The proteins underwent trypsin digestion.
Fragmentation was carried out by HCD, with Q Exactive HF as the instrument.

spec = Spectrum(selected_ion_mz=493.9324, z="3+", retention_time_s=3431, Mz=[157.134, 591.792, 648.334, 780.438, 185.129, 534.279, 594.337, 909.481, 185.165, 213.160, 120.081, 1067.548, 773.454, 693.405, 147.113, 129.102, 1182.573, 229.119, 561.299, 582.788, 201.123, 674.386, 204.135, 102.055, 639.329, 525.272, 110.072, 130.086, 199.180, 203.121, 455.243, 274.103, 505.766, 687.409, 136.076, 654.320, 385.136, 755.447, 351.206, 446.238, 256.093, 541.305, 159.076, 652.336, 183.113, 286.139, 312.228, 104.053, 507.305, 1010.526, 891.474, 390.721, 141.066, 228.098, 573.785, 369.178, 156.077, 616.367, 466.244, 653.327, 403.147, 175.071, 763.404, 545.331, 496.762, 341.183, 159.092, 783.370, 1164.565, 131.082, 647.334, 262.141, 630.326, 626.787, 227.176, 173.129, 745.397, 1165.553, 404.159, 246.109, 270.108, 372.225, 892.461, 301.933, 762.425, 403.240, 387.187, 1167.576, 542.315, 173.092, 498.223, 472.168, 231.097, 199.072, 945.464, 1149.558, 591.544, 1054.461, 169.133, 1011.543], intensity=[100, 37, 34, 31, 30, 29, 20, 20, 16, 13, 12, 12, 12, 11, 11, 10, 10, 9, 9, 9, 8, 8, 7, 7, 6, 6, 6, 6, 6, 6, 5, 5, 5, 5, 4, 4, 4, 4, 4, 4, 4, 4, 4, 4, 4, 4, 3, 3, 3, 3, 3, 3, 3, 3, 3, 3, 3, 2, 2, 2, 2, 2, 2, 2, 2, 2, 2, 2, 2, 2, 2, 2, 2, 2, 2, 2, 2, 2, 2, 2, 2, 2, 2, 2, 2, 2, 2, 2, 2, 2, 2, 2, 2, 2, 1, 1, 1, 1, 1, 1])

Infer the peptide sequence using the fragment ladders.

Precursor: m/z 493.9324; charge: 3+; neutral mass: 1478.775 Da.

The y-ion series, read from the C-terminus, with a start of 19.018 (water plus a proton):
y1 147.113: +128.095 = K
y2 204.135: +57.022 = G
y3 351.206: +147.071 = F
y4 507.305: +156.099 = R
y5 594.337: +87.032 = S
y6 693.405: +99.068 = V
y7 780.438: +87.033 = S
y8 909.481: +129.043 = E
y9 1010.526: +101.045 = T
y10 1067.548: +57.022 = G
y11 1182.573: +115.025 = D
Gap from the last y ion to MH+: 297.21 = an unread stretch

So far the sequence reads [297.21 Da]DGTESVSRFGK, with masses in place of the unread parts.

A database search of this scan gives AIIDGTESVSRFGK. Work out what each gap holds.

AII accounts for the 297.21 gap (calc. 297.205).
Whole peptide: calculated 1478.773 Da, measured 1478.775.

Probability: 99%
Peak annotations: 147.11 -> y1; 204.14 -> y2; 351.21 -> y3; 507.31 -> y4; 594.34 -> y5; 693.41 -> y6; 780.44 -> y7; 390.72 -> y7^2; 909.48 -> y8; 455.24 -> y8^2; 1010.53 -> y9; 505.77 -> y9^2; 1067.55 -> y10; 534.28 -> y10^2; 1182.57 -> y11; 591.79 -> y11^2; 648.33 -> y12^2; 185.13 -> b2; 129.10 -> y1-H2O; 130.09 -> y1-NH3; 762.43 -> y7-H2O; 763.40 -> y7-NH3; 891.47 -> y8-H2O; 892.46 -> y8-NH3; 446.24 -> y8-H2O^2; 496.76 -> y9-H2O^2; 525.27 -> y10-H2O^2; 1164.57 -> y11-H2O; 1165.55 -> y11-NH3; 582.79 -> y11-H2O^2; 639.33 -> y12-H2O^2; 157.13 -> a2; 131.08 -> int(GT-CO); 141.07 -> int(GT-H2O); 159.08 -> int(GT); 199.18 -> int(II-CO); 201.12 -> int(ID-CO); 227.18 -> int(II); 229.12 -> int(ID); 231.10 -> int(TE); 256.09 -> int(DGT-H2O); 274.10 -> int(DGT); 286.14 -> int(IDG); 387.19 -> int(IDGT); 403.15 -> int(DGTE); 102.06 -> imm E; 120.08 -> imm F
Probably co-isolated: LVVLGSGGVGK (2+), giving 213.16 -> b2; 312.23 -> b3; 561.30 -> y7; 674.39 -> y8; 773.45 -> y9